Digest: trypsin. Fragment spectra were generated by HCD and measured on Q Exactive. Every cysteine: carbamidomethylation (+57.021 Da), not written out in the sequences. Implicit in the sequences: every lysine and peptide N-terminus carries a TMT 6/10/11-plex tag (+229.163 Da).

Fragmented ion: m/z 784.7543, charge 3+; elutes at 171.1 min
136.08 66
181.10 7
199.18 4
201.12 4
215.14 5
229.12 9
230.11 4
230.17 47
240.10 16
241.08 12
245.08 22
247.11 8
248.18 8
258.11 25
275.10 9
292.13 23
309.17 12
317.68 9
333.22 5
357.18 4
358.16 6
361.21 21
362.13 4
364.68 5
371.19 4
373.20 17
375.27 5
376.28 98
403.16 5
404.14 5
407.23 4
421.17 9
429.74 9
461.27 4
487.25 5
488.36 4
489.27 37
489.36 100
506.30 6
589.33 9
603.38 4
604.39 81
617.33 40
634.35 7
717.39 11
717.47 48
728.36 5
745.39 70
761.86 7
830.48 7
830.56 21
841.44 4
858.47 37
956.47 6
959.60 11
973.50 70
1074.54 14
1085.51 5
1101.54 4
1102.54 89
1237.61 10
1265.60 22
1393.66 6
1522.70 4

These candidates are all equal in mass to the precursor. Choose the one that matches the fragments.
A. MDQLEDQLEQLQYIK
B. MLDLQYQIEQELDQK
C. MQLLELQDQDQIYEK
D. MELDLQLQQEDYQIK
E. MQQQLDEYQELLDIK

Candidate E.

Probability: 0.99
Fragment matches: 376.28 is y1, 489.36 is y2, 604.39 is y3, 717.47 is y4, 830.56 is y5, 959.60 is y6, 361.21 is b1, 489.27 is b2, 617.33 is b3, 745.39 is b4, 858.47 is b5, 973.50 is b6, 1102.54 is b7, 1265.60 is b8, 1393.66 is b9, 1522.70 is b10, 728.36 is b4-17, 841.44 is b5-17, 956.47 is b6-17, 1085.51 is b7-17, 333.22 is a1, 461.27 is a2, 589.33 is a3, 717.39 is a4, 830.48 is a5, 1074.54 is a7, 1237.61 is a8, 201.12 is internal-LD-28, 229.12 is internal-LD, 230.11 is internal-QE-28, 240.10 is internal-QE-18, 245.08 is internal-DE, 258.11 is internal-QE, 292.13 is internal-YQ, 357.18 is internal-QLD, 358.16 is internal-LDE, 371.19 is internal-QEL, 403.16 is internal-EYQ-18, 421.17 is internal-EYQ, 136.08 is immonium Y, 230.17 is intact tag